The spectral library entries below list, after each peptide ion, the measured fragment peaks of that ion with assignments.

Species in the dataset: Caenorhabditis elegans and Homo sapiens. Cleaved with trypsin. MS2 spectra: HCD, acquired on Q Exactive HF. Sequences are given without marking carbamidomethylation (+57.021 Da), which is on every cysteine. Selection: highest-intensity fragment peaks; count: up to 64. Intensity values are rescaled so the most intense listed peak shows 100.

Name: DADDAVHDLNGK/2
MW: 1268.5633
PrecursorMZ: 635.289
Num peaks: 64
88.040 9 a1
101.071 10
102.056 20
110.072 68 Imm-H
120.081 18
127.086 14
128.071 9
129.066 10
129.102 100 y1-H2O
130.086 36 y1-NH3
136.076 26
138.055 72
147.113 73 y1
152.071 9
155.081 19
159.077 47 a2
171.076 10
175.119 44
183.113 11
186.123 15 y2-H2O
187.071 45 b2
187.108 19 y2-NH3
201.123 25
202.053 23
204.135 42 y2
215.139 15
216.099 11
217.082 9
219.080 32
226.119 13
228.134 11
229.117 22
242.149 15
243.135 11
244.094 9
244.129 13
244.165 27
253.092 12
258.144 23
261.157 46
270.107 21
276.155 10
302.100 13 b3
317.218 10
318.176 10 y3
341.183 10
375.226 12
404.250 10
407.200 12
417.126 13 b4
431.259 9 y4
460.266 18
466.281 16
488.162 12 b5
546.290 15 y5
571.315 12
617.304 19
676.325 12
683.351 26 y6
711.379 12
900.410 11
903.470 11
986.495 10
1083.512 9 y10
Match confidence: 99%

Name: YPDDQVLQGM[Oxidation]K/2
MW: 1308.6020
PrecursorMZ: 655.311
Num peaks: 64
101.071 28 Imm-Q
102.055 27
110.072 31
120.081 20
129.066 14
129.102 54 y1-H2O
130.087 24 y1-NH3
136.064 8
136.076 100 Imm-Y
147.113 38 y1
152.057 12
155.081 13
157.097 17
159.076 9
173.092 8
175.120 19
183.077 12
185.092 12
197.129 9
201.124 10
204.135 8
205.065 18
213.087 21
217.081 9
226.083 10
228.135 26
229.118 9
233.129 15 a2
244.093 12
244.164 19
254.150 12
258.110 8
272.162 8
276.102 12
287.171 14 y3-CH4SO
312.120 10
318.178 17
323.099 11
327.094 13
328.113 13 int PDD
344.121 9
345.142 9
351.170 13 y3
415.230 8 y4-CH4SO
419.196 8
421.099 15
433.204 9
455.307 12
456.174 9 int PDDQ
456.308 14
479.230 8 y4
528.315 13 y5-CH4SO
541.776 26 y10-CH4SO 2+
555.243 10 int PDDQV
573.775 17 y10 2+
591.318 11
592.311 16 y5
603.308 13
627.390 8
638.211 12
952.440 8
985.508 17
1049.494 11 y9
1082.536 11
Match confidence: 99%

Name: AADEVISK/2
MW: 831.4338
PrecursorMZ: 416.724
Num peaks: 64
60.045 4 Imm-S
70.029 3
72.081 18 Imm-V
84.045 3 Imm-E-H2O
84.081 16 Imm-K-NH3
86.097 26 Imm-L/I
87.056 15
88.040 34 Imm-D
102.056 4 Imm-E
110.072 2
115.087 100 a2
129.102 28 y1-H2O
130.086 17 y1-NH3
141.066 5
143.045 3
143.082 59 b2
143.095 2
147.113 44 y1
158.093 3
159.076 8 int AD-CO
175.120 9
185.056 31
185.165 5 int VI-CO
186.124 11
187.072 9 int AD
201.123 4 int IS
202.083 4
203.066 19
210.057 5
213.051 2
213.160 3 int VI
214.119 10
215.139 3 y4-NH3 2+
216.135 7 y2-H2O
217.083 4 int DE-CO
229.118 3 int EV
230.077 6
231.062 11
234.145 52 y2
240.134 7
243.134 5
245.077 36 int DE
258.109 5 b3
258.145 25
276.155 21
310.068 3
316.114 9 int ADE
316.151 3
329.217 3 y3-H2O
344.145 31 int DEV
345.104 9
347.229 26 y3
363.132 3
387.194 2
389.240 15
444.176 3
446.299 10 y4
457.228 4 int DEVI
488.307 5
575.338 11 y5
602.348 6
672.352 3 y6-H2O
690.367 26 y6
761.408 8 y7
Match confidence: 99%

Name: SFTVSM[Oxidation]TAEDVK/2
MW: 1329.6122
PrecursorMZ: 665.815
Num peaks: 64
101.071 8
102.056 7 Imm-E
110.072 19
120.081 19 Imm-F
129.103 22 y1-H2O
130.087 14 y1-NH3
136.076 13
147.113 29 y1
173.129 27
175.120 14
183.113 5
185.093 7
185.165 19
187.107 6
199.181 11
201.123 14
203.103 82
207.113 75 a2
213.160 13
215.139 8
226.119 7
227.176 7
229.118 5
231.098 100
235.075 10
235.108 33 b2
243.134 8
246.181 15 y2
249.091 5
263.070 13
272.171 6
318.145 30 b3-H2O
336.157 16 b3
344.182 38 y3-NH3
349.161 5
350.136 7
361.207 7 y3
373.153 8
389.217 5
556.325 7
561.287 5 y5
633.320 5
662.341 10 y6
671.338 9
731.353 6
738.388 11
755.438 6
802.388 11
809.428 23
832.406 21 y8-CH4SO
873.429 24
896.404 25 y8
922.516 15
931.479 8 y9-CH4SO
986.515 13
995.470 5 y9
1018.441 6
1032.526 9 y10-CH4SO
1035.595 18
1063.597 6
1096.520 6 y10
1099.587 5
1117.516 5
1127.586 6
Match confidence: 99%

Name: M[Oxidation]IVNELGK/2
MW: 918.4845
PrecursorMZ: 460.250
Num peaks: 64
70.066 42
72.081 35 Imm-V
74.061 31
84.045 12 Imm-E-H2O
84.081 21 Imm-K-NH3
86.097 100 Imm-L/I
101.071 9
102.055 6 Imm-E
110.072 15
120.081 33
129.066 4
129.102 35 y1-H2O
130.087 19 y1-NH3
136.076 23
141.102 10
147.113 35 y1
155.082 5
157.097 4
166.062 12
167.081 5
169.097 5
169.134 24
172.072 8
173.128 6
175.119 14
176.095 11
186.123 8 y2-H2O
197.128 5 b2-CH4SO
201.124 11
204.135 27 y2
210.045 4
210.065 5
212.103 7
214.118 7
221.129 13
223.155 9
229.118 8
233.132 43 a2
234.124 11
237.124 5
242.113 10
244.092 8
251.150 23
258.144 11
261.127 8 b2
262.143 5
270.146 4
272.171 4
317.217 14 y3
334.690 6
343.162 10 int VNE
361.188 6
428.250 19 y4-H2O
433.260 4
560.303 9 y5
571.320 5
608.211 4
609.216 6
659.375 19 y6
668.375 21
689.396 6
690.403 13
782.441 11
805.425 15
Match confidence: 99%